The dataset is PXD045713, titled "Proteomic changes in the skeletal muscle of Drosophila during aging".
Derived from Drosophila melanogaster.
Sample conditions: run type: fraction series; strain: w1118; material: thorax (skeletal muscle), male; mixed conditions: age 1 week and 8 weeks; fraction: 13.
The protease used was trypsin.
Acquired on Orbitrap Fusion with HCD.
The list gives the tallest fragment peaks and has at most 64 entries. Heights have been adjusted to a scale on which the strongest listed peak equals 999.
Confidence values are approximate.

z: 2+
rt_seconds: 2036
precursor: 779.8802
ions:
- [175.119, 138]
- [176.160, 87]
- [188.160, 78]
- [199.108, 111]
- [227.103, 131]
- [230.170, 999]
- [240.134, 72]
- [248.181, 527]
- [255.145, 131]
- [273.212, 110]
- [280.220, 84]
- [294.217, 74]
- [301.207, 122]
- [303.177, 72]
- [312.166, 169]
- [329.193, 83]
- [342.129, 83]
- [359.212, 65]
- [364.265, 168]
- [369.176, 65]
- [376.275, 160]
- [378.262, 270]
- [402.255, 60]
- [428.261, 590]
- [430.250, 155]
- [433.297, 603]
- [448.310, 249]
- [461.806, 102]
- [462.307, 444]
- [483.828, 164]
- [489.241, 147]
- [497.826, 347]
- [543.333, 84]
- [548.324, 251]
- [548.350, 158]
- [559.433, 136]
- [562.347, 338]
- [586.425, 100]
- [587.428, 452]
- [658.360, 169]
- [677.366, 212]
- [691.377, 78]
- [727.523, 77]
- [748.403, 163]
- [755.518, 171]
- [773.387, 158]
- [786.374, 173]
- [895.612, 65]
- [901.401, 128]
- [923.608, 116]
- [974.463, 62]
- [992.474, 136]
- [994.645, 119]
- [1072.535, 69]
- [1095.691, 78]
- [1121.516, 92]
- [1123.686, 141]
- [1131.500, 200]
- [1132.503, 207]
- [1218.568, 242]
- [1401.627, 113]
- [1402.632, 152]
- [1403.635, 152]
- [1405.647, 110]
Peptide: [TMT6plex]-AELDDNEDVGPR, 99%
Modifications: a TMT 6/10/11-plex tag on the N-terminus
Formula: C61[13C]4H104N17[15N]O26
Precursor error: -1.0 ppm
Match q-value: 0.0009
Neutral mass: 1557.746 Da
What each peak is: y1 at 175.119 | whole tag at 230.170 | y2-17 at 255.145 | a1 at 273.212 | b1 at 301.207 | y3-17 at 312.166 | y3 at 329.193 | internal-DVGP at 369.176 | a2 at 402.255 | y4 at 428.261 | b2 at 430.250 | b3 at 543.333 | b4 at 658.360 | b5 at 773.387 | y7 at 786.374 | y8 at 901.401 | b8 at 1131.500 | b8 M+1 at 1132.503